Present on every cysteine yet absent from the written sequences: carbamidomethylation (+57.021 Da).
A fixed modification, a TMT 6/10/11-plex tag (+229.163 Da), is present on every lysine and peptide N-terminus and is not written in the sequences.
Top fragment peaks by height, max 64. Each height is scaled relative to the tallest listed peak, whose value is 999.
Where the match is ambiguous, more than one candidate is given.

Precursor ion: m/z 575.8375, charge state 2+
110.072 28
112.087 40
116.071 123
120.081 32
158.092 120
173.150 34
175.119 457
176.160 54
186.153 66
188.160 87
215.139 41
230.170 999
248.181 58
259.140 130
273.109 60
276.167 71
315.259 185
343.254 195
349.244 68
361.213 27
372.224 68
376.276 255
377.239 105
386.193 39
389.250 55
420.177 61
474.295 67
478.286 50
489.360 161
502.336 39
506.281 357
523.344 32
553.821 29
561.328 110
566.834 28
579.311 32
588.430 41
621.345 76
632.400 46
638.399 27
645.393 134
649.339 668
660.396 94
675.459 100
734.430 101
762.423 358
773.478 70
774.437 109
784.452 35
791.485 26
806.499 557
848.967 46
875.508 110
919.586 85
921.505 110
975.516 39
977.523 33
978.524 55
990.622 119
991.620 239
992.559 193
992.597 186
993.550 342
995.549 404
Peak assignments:
y1+ +R 175.119
y2+ +T 276.167
y3+ +L 389.250
y4+ +I 502.336
y5+ +E[Methyl] 645.393
y6+ +E 774.437
b1+ +F 377.239
b2+ +E 506.281
b3+ +E[Methyl] 649.339
b4+ +I 762.423
b5+ +L 875.508
y1-NH3+ 158.092
y2-NH3+ 259.140
y3-NH3+ 372.224
a1+ 349.244
a2+ 478.286
a3+ 621.345
a4+ 734.430
prec-H2O++ 566.834
int. EE[Methyl]I 386.193
imm R-NH3 112.087
imm F 120.081
intact tag 230.170
Sequence: FEE[Methyl]ILTR - 90%
Modifications: methylation on E3 | Molecular formula: C50[13C]4H88N11[15N]O15 | Calculated mass: 1149.6597 Da | Mass error: +0.7 ppm | Cleavages seen: 6 of 6 | Protein: Creatine kinase M-type (Ckm, P07310) | Taxon: Mus musculus | Order taken from the database: none

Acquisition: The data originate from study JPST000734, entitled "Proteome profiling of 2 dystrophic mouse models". In terms of species, the sample is from Mus musculus. The sample: strain: C57BL/6 background; material: tibialis anterior muscle; health: mixed: healthy and Duchenne muscular dystrophy models; time: 80 weeks of age; multiplexed genotypes: wild type, mdx, mdx52 (3 mice each). Proteins were subjected to digestion with trypsin. Instrument: Q Exactive; fragmentation: HCD.